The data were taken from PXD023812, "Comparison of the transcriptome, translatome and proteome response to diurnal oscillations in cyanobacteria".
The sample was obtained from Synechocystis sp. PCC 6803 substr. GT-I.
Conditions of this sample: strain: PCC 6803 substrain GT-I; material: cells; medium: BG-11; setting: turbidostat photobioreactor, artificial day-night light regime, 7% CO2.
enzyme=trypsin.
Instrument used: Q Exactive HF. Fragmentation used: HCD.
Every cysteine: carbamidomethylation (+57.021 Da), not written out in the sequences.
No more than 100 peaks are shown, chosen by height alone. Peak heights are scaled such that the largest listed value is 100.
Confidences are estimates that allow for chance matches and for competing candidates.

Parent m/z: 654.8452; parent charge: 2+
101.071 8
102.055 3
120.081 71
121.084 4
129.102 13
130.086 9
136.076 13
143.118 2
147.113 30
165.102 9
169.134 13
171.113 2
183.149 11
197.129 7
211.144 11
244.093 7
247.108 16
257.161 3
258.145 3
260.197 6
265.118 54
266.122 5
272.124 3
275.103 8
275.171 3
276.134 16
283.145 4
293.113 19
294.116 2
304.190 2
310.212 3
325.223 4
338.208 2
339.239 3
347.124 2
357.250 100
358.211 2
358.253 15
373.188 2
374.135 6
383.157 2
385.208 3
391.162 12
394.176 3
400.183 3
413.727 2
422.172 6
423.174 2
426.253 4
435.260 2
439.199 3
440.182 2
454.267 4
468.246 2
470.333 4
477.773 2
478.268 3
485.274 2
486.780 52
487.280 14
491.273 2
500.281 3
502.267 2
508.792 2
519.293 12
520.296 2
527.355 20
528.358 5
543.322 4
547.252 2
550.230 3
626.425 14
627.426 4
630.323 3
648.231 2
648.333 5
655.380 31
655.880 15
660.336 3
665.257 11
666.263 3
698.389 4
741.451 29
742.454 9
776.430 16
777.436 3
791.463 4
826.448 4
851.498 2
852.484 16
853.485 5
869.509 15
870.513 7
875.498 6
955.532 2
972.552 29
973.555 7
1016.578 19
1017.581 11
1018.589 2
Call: EYFQDVGIPIK [confident]
Modified residues: none
Chemical formula: C62H93N13O18
Calculated mass: 1307.6762 Da
Cleavages seen: 9 of 10
From protein: Sll1784 protein (sll1784, P73601)
Residues: 182-192
Organism: Synechocystis sp.
Precursor neutral mass: 1307.676 Da
Assignments:
- y3, 357.250
- immonium F, 120.081
- a2, 265.118
- y1, 147.113
- y7, 741.451
- y5, 527.355
- y9, 1016.578
- b2, 293.113
- y8-NH3, 852.484
- int(FQ), 276.134
- y8, 869.509
- y3 isotope, 358.253
- y6, 626.425
- immonium Y, 136.076
- y1-H2O, 129.102
- int(FQD), 391.162
- int(IP-CO), 183.149
- y9 isotope, 1017.581
- int(IP), 211.144
- b5-H2O, 665.257
- y7 isotope, 742.454
- y1-NH3, 130.086
- immonium Q, 101.071
- b2-H2O, 275.103
- int(QD), 244.093
- y8 isotope, 870.513
- b3-H2O, 422.172
- y2, 260.197
- a2 isotope, 266.122
- y5 isotope, 528.358
- y8-NH3 isotope, 853.485
- y6 isotope, 627.426
- y4, 470.333
- y8-H2O++, 426.253
- immonium F isotope, 121.084
- int(DVG), 272.124
- b5-H2O isotope, 666.263
- int(YFQ), 439.199
- y3-H2O, 339.239
- int(QDVG), 400.183
- y9-NH3++, 500.281
- a1, 102.055
- b4-H2O, 550.230
- int(DVGI), 385.208
- y8-H2O, 851.498
- y8++, 435.260
- y9 2nd isotope, 1018.589
- int(GI-CO), 143.118
- b3-H2O isotope, 423.174
- b3, 440.182
- int(GI), 171.113
- y9++, 508.792
- b2 isotope, 294.116